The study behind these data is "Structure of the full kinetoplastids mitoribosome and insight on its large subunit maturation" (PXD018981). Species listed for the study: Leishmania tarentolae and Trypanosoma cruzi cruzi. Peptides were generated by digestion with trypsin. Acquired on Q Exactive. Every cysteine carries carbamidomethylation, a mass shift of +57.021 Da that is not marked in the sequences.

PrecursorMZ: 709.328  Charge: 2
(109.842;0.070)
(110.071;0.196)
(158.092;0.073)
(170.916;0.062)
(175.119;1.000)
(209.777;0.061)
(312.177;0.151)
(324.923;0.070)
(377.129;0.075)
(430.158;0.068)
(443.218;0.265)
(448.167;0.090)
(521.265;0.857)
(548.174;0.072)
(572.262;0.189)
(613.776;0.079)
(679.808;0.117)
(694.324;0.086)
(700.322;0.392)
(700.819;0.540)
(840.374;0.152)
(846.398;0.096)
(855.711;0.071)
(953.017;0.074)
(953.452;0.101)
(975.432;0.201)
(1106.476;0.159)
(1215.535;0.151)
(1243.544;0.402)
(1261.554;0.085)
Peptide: SSSDAIREEMHR, 0.99
Modified residues: none | Matched intensity: 87% | Bonds covered: 6 of 11 | Neutral mass: 1416.641 Da | Residues the ladder does not order: S1-D4, I6-E8
What each peak is:
175.12: y(1)
312.18: y(2)
443.22: y(3)
572.26: y(4)
521.27: y(8) 2+
377.13: b(4)
448.17: b(5)
846.40: b(8)
975.43: b(9)
1106.48: b(10)
1243.54: b(11)
158.09: y(1)-NH3
840.37: y(6)-NH3
953.45: y(7)-NH3
613.78: y(10)-NH3 2+
430.16: b(5)-H2O
1215.54: a(11)
700.32: precursor-H2O 2+
700.82: precursor-NH3 2+
110.07: immonium H